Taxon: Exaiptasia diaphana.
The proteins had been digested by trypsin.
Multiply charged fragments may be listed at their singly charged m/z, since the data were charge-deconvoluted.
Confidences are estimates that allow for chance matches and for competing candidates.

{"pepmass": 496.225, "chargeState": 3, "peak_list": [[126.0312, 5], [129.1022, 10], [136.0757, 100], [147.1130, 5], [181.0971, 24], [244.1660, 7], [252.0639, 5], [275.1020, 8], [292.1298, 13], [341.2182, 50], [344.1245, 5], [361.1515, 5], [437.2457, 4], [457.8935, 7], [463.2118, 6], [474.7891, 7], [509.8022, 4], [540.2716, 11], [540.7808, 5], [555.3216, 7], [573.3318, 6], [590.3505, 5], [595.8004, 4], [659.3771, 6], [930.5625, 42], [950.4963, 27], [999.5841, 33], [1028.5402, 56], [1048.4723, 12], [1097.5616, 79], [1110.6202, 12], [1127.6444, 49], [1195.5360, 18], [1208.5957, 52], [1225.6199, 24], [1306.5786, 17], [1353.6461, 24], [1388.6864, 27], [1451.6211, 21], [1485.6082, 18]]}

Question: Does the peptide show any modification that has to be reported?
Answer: Yes. What should be reported: phosphorylation on S3 and phosphorylation on T8.

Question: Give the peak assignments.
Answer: [(129.1022, "y1-H2O"), (136.0757, "Y immonium"), (147.1130, "y1"), (244.1660, "y2"), (275.1020, "b2-NH3"), (292.1298, "b2"), (341.2182, "y3"), (361.1515, "b3-H3PO4"), (930.5625, "y8-H3PO4"), (1028.5402, "y8"), (1048.4723, "b8-H3PO4"), (1097.5616, "y9-H3PO4"), (1195.5360, "y9"), (1225.6199, "y10-H3PO4"), (1306.5786, "y10-NH3")]

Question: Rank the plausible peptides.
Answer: YQS[Phospho]PPRRT[Phospho]PPK
Conf.: very strong

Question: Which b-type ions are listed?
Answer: b2.